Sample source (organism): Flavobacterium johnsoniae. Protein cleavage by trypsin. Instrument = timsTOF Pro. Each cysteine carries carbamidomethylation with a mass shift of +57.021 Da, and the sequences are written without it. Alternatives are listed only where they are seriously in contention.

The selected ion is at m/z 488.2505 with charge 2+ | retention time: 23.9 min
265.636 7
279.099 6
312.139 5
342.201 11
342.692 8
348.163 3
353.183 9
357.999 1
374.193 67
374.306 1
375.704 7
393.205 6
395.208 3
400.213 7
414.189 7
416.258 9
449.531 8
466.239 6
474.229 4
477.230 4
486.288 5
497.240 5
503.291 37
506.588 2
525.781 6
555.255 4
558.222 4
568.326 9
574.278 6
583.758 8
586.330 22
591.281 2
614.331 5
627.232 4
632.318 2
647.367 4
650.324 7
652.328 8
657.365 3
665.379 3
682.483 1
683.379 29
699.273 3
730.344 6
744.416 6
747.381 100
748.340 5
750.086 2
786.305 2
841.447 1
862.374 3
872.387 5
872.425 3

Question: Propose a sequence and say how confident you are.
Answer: LDPM[Oxidation]SLQR
ID confidence: very strong
Also possible: -

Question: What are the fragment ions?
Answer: y(6) = 747.381 | y(6) 2+ = 374.193 | y(4) = 503.291 | y(6)-CH4SO = 683.379 | y(5)-CH4SO = 586.330 | y(3) = 416.258 | y(5) = 650.324 | y(6)-NH3 = 730.344 | y(5)-H2O = 632.318

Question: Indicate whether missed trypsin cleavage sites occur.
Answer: Zero missed sites.

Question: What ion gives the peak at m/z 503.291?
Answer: Identity of m/z 503.291: y(4) - the last 4 residues (SLQR), charge 1+.